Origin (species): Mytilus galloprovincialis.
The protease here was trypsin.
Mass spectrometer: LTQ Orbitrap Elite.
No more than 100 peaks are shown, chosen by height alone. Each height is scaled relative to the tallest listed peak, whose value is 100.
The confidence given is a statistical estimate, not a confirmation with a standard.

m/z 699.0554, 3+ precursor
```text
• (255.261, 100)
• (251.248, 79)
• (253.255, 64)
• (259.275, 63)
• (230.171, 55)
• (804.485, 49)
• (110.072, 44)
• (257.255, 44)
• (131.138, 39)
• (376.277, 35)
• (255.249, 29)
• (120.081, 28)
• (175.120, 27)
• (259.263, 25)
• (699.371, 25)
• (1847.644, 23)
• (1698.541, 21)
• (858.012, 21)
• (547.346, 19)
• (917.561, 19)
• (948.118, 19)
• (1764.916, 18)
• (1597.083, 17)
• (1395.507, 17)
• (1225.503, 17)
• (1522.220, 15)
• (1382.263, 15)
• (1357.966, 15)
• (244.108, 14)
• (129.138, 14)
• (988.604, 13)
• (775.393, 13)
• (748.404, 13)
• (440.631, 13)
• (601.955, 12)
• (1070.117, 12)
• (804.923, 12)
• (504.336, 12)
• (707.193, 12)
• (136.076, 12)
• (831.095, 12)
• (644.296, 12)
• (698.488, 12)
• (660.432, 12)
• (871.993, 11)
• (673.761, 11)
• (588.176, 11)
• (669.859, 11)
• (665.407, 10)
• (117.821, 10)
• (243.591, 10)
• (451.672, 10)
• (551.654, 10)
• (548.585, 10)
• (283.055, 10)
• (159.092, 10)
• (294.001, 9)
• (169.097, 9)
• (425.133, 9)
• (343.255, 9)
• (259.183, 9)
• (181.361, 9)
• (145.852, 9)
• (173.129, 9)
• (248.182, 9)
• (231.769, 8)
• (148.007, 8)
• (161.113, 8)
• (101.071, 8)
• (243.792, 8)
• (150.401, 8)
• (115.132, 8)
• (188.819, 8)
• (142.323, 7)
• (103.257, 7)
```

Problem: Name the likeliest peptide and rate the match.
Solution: [TMT6plex]-LFGISGIANTSGDEQK[TMT6plex]
Confidence in the match: 99%

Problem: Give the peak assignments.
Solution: {"376.28": "y1", "504.34": "y2", "748.40": "y4", "343.26": "b1", "547.35": "b3", "660.43": "b4", "804.49": "b6", "917.56": "b7", "988.60": "b8", "101.07": "immonium Q", "120.08": "immonium F", "230.17": "whole tag", "129.14": "tag reporter", "131.14": "tag reporter"}

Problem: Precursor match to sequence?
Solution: Computed m/z 699.0527, giving +3.9 ppm error.

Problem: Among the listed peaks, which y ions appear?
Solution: y1, y2 and y4.